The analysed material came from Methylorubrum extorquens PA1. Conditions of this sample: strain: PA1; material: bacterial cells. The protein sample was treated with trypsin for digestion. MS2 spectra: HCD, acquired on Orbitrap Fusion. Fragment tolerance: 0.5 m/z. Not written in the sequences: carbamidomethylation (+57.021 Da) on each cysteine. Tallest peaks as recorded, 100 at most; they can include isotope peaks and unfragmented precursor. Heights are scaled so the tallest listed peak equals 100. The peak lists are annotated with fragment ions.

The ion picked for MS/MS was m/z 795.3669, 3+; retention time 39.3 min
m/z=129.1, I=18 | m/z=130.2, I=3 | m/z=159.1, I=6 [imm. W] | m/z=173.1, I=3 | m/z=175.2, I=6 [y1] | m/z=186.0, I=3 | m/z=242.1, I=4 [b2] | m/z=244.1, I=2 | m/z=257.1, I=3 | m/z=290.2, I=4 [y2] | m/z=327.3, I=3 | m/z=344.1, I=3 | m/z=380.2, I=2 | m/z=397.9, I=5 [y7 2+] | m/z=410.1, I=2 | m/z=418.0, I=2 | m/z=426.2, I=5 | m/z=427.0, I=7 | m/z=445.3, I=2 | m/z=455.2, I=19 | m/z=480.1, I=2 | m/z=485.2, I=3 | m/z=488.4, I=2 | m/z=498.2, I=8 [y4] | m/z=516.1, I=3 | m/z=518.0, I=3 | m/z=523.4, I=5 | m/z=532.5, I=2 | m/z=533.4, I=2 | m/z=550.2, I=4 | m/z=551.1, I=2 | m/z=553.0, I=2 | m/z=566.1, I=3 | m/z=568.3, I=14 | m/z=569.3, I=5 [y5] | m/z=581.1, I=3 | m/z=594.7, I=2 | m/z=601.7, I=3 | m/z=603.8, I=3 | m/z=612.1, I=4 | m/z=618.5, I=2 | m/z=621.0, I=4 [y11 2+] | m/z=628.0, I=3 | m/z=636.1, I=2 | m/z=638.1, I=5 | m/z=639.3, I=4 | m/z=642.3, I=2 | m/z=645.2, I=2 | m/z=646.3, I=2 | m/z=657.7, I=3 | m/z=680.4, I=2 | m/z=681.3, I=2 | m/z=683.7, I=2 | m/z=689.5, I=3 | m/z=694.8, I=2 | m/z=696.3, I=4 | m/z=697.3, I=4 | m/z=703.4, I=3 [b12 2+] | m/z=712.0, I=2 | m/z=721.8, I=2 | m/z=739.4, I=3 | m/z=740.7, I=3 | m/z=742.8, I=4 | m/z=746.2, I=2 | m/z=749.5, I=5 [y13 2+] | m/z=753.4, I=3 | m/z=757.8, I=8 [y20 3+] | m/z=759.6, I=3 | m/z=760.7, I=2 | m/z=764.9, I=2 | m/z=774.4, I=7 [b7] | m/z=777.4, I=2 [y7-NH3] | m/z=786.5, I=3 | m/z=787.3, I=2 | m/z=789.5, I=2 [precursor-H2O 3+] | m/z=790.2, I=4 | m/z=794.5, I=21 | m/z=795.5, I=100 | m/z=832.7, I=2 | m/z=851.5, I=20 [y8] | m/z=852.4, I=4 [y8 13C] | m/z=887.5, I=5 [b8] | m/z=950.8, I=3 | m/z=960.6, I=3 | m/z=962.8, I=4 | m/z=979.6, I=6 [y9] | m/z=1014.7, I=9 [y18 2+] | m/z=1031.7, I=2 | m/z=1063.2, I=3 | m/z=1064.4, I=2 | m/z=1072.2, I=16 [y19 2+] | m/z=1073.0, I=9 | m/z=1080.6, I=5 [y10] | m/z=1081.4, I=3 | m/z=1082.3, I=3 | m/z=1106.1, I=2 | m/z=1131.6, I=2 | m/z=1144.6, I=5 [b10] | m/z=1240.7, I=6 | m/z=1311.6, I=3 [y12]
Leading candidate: IKDGACEIWACTQGPQAAHDR - almost certain
Modified residues: only the fixed ones
Molecular formula: C99H154N32O33S2
Error: -0.4 ppm
Explained intensity: 27%
Cleavages seen: 15 of 20
Measured neutral mass: 2383.079 Da
Residues whose order the peaks leave open: G4-E7, P15-Q16, A18-H19